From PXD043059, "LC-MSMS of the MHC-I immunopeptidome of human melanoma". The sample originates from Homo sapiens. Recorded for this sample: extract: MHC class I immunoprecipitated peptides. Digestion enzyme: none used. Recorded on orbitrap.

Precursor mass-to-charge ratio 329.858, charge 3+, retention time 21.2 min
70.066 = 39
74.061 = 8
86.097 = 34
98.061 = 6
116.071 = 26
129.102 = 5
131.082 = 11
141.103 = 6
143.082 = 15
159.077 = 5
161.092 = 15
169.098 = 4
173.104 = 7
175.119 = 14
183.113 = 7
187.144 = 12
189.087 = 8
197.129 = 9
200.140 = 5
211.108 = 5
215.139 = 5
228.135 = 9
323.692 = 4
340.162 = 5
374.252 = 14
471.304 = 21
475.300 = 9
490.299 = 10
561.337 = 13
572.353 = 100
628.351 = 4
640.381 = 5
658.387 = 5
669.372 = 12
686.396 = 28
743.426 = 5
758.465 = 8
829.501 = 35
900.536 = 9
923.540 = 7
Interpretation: STLNPTAKR 99%
Mods: none; Elemental formula: C41H74N14O14; Intensity explained: 60%; Backbone bonds with an ion: 7 of 8; From protein: Glutaminyl-peptide cyclotransferase (QPCT, Q16769); Protein positions: 125-133; Observed mass: 986.552 Da; Order not fixed by the main ion series: A7-K8
Matched peaks:
70.066 = 39 "P immonium"
74.061 = 8 "T immonium"
86.097 = 34 "L/I immonium"
98.061 = 6 "none"
116.071 = 26 "none"
129.102 = 5 "none"
131.082 = 11 "none"
141.103 = 6 "none"
143.082 = 15 "none"
159.077 = 5 "none"
161.092 = 15 "a2"
169.098 = 4 "none"
173.104 = 7 "none"
175.119 = 14 "y1"
183.113 = 7 "none"
187.144 = 12 "internal TL-CO"
189.087 = 8 "b2"
197.129 = 9 "internal TL-H2O"
200.140 = 5 "internal AK"
211.108 = 5 "none"
215.139 = 5 "internal TL"
228.135 = 9 "internal LN"
323.692 = 4 "none"
340.162 = 5 "none"
374.252 = 14 "y3"
471.304 = 21 "none"
475.300 = 9 "y4"
490.299 = 10 "none"
561.337 = 13 "none"
572.353 = 100 "y5"
628.351 = 4 "none"
640.381 = 5 "none"
658.387 = 5 "none"
669.372 = 12 "y6-NH3"
686.396 = 28 "y6"
743.426 = 5 "none"
758.465 = 8 "none"
829.501 = 35 "none"
900.536 = 9 "y8"
923.540 = 7 "none"